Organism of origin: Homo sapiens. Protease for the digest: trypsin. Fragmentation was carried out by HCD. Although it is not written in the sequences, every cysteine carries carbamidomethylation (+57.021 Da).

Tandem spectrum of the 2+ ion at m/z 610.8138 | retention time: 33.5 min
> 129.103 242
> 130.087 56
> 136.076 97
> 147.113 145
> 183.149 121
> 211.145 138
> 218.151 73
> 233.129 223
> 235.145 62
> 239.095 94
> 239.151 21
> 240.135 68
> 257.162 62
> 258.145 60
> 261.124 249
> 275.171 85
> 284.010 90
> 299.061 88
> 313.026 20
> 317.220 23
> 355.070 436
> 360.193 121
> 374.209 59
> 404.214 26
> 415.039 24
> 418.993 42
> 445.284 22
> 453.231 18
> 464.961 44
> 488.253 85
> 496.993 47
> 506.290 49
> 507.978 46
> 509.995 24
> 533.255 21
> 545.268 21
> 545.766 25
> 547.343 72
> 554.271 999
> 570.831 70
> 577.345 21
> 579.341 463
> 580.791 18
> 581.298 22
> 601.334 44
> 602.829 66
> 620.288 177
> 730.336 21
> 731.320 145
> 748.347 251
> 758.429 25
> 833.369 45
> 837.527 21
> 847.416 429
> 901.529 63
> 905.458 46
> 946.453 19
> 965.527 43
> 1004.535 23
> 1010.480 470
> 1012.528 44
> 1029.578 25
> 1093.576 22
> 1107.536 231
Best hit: IPYVQSEEQK
Confidence: very high, 99%
Modified residues: none
Theoretical neutral mass: 1219.6085 Da
Precursor error: +3.7 ppm
Matched intensity: 66%
Backbone bonds with an ion: 9 of 9
Protein: Kinesin-like protein KIF2B (KIF2B, Q8N4N8)
Neutral mass: 1219.613 Da
Order not fixed by the main ion series: none
Peak labels:
* 129.103 = y1-18
* 130.087 = y1-17
* 136.076 = Y immonium
* 147.113 = y1
* 183.149 = a2
* 211.145 = b2
* 233.129 = internal-PY-28
* 257.162 = y2-18
* 258.145 = y2-17
* 261.124 = internal-PY
* 275.171 = y2
* 360.193 = internal-PYV
* 374.209 = b3
* 404.214 = y3
* 488.253 = internal-PYVQ
* 533.255 = y4
* 545.268 = y9-18^2
* 545.766 = y9-18^2+i
* 554.271 = y9^2
* 601.334 = b5
* 620.288 = y5
* 730.336 = y6-18
* 731.320 = y6-17
* 748.347 = y6
* 847.416 = y7
* 946.453 = b8
* 1010.480 = y8
* 1107.536 = y9